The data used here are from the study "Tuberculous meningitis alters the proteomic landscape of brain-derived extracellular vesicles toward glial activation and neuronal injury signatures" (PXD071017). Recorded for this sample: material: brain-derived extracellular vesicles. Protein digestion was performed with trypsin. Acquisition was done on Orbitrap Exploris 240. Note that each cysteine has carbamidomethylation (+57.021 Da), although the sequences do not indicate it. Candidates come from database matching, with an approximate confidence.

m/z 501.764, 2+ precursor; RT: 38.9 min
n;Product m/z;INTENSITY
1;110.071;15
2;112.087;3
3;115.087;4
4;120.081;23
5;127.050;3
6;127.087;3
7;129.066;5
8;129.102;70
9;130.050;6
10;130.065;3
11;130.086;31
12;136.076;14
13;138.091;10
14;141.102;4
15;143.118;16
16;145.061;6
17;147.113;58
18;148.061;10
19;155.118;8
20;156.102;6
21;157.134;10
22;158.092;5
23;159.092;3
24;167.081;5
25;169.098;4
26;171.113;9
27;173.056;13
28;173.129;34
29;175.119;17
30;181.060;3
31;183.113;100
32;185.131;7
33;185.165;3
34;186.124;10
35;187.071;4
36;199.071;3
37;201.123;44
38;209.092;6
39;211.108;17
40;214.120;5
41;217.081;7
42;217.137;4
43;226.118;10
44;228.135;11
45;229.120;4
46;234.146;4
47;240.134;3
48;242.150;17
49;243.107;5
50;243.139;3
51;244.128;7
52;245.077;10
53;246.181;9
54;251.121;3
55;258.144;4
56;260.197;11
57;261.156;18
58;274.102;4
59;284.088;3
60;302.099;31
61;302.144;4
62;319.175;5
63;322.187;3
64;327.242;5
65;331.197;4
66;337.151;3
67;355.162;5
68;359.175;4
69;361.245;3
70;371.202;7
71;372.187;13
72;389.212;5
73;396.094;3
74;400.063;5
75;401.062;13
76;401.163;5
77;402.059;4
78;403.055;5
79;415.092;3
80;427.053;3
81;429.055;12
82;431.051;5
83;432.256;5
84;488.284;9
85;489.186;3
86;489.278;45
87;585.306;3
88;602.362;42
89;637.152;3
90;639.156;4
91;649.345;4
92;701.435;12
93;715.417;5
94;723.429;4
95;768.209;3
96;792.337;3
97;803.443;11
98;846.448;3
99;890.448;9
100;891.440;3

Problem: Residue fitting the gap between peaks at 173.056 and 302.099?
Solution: For a gap of 129.043, the match is glutamate (E), with residue mass 129.043.

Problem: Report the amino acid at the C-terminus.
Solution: The residue is arginine (R).

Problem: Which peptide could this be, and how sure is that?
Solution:
#1 DGEVIGLSGR, probability 0.99

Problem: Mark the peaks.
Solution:
489.28 y5
602.36 y6
302.10 b3
175.12 y1
173.06 b2
701.44 y7
145.06 a2
158.09 y1-NH3
401.16 b4
319.18 y3
432.26 y4
274.10 a3
302.14 y3-NH3
284.09 b3-H2O
112.09 R-NH3 immonium

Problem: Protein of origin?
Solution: Tripeptidyl-peptidase 2 (TPP2, G1T748), residues 86 to 95.